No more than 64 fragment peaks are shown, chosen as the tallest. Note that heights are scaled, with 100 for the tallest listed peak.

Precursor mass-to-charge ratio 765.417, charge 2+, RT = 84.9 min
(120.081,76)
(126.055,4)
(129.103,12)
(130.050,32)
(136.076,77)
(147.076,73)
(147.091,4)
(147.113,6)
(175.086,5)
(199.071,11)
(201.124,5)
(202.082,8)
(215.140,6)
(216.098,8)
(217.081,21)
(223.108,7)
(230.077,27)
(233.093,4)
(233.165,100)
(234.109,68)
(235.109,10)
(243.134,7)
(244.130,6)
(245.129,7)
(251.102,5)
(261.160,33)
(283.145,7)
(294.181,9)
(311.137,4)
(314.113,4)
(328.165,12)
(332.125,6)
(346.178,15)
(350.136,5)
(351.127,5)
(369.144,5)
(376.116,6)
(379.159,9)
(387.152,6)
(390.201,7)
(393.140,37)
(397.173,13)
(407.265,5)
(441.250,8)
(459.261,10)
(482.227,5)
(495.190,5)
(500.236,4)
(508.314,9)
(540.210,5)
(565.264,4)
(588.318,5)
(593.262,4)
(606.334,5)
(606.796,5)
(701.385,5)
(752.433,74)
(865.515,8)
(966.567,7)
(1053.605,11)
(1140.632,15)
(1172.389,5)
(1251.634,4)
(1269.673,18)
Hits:
1. FIESSTIPFTIFK	0.99
PTMs: none
Elemental formula: C75H112N14O20
Monoisotopic mass: 1528.8177 Da
Backbone bonds with an ion: 10 of 12
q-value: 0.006
Precursor neutral mass: 1528.819 Da
Order not fixed by the main ion series: F1-I2, P8-F9
Peak annotations: y1 at 147.113, y2 at 294.181, y3 at 407.265, y4 at 508.314, y6 at 752.433, y7 at 865.515, y8 at 966.567, y9 at 1053.605, y10 at 1140.632, y11 at 1269.673, b2 at 261.160, b3 at 390.201, y1-H2O at 129.103, a2 at 233.165, int PFT-H2O at 328.165, int PFT at 346.178, int TIPF at 459.261, imm F at 120.081

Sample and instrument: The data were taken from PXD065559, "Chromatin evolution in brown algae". Experimental condition: organism: Undaria pinnatifida; medium: Provasoli enriched seawater; extract: acid-extracted histones, in-gel trypsin digest; method: Orbitrap Astral, data-dependent acquisition. The peptides come from proteins digested with trypsin. Fragmentation: HCD.